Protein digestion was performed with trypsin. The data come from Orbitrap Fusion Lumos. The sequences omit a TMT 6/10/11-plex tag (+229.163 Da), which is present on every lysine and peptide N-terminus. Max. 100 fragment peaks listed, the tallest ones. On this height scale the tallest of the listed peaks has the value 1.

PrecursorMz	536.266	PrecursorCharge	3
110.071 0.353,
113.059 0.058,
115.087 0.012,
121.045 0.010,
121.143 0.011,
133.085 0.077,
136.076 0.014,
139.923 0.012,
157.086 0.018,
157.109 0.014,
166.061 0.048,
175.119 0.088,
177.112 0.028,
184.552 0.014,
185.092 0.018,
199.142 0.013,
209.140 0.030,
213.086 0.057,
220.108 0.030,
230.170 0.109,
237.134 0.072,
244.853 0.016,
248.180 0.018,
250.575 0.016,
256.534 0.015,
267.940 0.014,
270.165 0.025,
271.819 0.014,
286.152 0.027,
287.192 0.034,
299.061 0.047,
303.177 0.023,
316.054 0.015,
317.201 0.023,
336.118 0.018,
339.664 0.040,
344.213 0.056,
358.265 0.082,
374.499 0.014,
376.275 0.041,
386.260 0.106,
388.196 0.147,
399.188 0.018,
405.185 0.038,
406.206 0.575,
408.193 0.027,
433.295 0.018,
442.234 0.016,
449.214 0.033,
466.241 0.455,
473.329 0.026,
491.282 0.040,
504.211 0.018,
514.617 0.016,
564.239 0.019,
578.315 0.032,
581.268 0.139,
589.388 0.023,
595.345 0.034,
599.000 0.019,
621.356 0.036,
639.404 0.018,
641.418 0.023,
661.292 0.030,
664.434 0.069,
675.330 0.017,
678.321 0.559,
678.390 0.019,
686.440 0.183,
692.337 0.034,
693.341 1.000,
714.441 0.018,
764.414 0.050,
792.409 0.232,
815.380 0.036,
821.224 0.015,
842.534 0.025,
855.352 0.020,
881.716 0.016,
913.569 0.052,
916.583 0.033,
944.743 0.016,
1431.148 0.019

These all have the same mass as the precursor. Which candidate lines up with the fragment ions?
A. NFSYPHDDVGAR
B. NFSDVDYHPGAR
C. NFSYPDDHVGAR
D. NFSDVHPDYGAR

Answer: D, NFSDVHPDYGAR.

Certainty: near certain, 99%
Fragment matches: 175.119 = y1 +R, 303.177 = y3 +GA, 466.241 = y4 +Y, 581.268 = y5 +D, 678.321 = y6 +P, 339.664 = y6²⁺, 815.380 = y7 +H, 408.193 = y7²⁺, 344.213 = b1 +N, 491.282 = b2 +F, 578.315 = b3 +S, 693.341 = b4 +D, 792.409 = b5 +V, 157.109 = y1-H2O, 286.152 = y3-NH3, 449.214 = y4-NH3, 564.239 = y5-NH3, 661.292 = y6-NH3, 399.188 = y7-H2O²⁺, 675.330 = b4-H2O, 764.414 = a5, 185.092 = internal PD-CO, 209.140 = internal VH-CO, 213.086 = internal PD, 237.134 = internal VH, 336.118 = internal DYG, 504.211 = internal PDYGA, 110.071 = immonium H, 136.076 = immonium Y, 230.170 = cleaved tag